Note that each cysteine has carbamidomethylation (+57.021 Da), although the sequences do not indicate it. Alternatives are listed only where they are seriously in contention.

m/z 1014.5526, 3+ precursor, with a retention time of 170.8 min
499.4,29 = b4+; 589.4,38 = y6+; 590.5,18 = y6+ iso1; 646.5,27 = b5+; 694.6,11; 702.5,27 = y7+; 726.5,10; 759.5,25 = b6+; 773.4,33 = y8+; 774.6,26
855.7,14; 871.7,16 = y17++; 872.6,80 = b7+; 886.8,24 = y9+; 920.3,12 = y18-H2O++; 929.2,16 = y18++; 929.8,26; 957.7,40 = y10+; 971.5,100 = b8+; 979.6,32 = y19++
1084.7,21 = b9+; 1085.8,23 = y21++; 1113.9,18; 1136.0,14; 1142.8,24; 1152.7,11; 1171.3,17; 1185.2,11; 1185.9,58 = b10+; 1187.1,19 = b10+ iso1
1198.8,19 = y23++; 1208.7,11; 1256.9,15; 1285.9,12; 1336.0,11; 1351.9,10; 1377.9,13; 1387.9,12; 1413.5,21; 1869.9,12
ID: [+43.0058]-NLDLFLLVITDILENDSLALAIGNEAAK, 0.90
Chemical formula: C136H225N33O45; Precursor error: +0.9 ppm; Backbone bonds with an ion: 13 of 27; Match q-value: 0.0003; Observed mass: 3040.636 Da

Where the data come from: Species of origin: Bacillus subtilis subsp. subtilis str. 168. Recorded for this sample: strain: 168 trp+; material: cells; extract: Lys-C digest; method: LTQ Orbitrap Elite, CID. Fragmentation | CID. Fragment masses are of low resolution, good to about 0.5 m/z.